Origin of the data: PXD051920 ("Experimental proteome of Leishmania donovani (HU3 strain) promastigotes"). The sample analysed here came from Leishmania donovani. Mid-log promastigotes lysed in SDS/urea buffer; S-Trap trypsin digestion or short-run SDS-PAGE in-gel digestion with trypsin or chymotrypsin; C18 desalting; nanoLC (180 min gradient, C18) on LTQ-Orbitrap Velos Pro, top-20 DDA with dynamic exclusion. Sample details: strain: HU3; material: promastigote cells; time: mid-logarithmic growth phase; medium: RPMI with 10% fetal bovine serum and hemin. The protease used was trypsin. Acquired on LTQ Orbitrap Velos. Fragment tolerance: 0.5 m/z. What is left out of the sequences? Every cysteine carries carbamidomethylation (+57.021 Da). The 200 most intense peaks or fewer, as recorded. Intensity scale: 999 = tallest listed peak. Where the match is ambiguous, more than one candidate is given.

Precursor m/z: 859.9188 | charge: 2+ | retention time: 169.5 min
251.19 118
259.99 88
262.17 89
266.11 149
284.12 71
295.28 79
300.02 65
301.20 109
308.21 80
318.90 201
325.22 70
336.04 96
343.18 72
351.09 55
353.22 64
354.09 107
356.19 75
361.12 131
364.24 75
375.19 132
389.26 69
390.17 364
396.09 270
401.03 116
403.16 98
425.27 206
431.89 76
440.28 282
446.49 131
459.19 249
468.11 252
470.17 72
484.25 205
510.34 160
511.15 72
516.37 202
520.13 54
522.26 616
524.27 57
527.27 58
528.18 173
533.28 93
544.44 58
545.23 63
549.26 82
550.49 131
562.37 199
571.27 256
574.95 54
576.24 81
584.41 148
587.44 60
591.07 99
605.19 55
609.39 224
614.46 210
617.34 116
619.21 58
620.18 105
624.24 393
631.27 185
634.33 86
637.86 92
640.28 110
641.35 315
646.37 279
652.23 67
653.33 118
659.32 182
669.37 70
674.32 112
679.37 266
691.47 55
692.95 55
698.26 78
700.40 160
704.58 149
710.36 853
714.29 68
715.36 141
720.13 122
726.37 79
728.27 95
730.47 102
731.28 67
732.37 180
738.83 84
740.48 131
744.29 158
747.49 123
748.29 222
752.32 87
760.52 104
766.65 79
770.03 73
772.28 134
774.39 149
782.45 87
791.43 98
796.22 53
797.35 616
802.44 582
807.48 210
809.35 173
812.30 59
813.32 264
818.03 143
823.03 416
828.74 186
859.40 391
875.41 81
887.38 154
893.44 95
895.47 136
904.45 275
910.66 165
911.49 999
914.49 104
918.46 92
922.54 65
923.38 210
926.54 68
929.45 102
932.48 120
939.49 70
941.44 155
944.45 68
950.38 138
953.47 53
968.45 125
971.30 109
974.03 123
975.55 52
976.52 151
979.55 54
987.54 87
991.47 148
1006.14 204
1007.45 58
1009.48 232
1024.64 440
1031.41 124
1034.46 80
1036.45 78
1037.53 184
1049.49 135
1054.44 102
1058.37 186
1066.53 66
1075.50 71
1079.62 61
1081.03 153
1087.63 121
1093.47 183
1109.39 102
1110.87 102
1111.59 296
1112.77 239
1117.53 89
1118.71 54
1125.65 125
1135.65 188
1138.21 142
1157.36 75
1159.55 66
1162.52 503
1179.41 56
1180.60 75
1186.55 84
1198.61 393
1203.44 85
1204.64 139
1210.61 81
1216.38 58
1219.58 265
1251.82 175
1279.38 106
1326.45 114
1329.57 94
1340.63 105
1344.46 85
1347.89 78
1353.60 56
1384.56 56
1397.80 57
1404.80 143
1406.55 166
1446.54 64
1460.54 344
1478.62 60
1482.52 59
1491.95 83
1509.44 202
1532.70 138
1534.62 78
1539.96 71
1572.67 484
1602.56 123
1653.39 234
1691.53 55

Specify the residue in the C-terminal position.
Lysine (K).

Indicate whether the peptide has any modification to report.
Nope.

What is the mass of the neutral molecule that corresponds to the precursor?
1717.823 Da. Working: subtract the proton mass 1.00728 from the m/z, then multiply by 2.

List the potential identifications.
ELFMSSLNSGMFDIK
Probability: 0.99

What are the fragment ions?
375.19: y3, 522.26: y4, 653.33: y5, 710.36: y6, 797.35: y7, 911.49: y8, 1024.64: y9, 1111.59: y10, 1198.61: y11, 1329.57: y12, 738.83: y13(2+), 390.17: b3, 922.54: b8, 1009.48: b9, 1066.53: b10, 1572.67: b14, 893.44: y8-H2O, 1007.45: y9-NH3, 904.45: b8-H2O, 991.47: b9-H2O, 1049.49: b10-NH3, 1112.77: y10+i

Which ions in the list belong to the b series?
b3, b8, b9, b10 and b14.

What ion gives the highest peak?
m/z 911.49 is y8: the last 8 residues (NSGMFDIK), charge 1+.

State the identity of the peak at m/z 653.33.
m/z 653.33 corresponds to y5, i.e. the last 5 residues (MFDIK), charge 1+.

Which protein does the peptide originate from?
Eukaryotic_translation_initation_factor_4_gamma_p utative/GeneDB:LmjF.36.6060 (LDHU3_36.8370, A0A6J8FR34), residues 589 to 603 (shared; other genes: 4).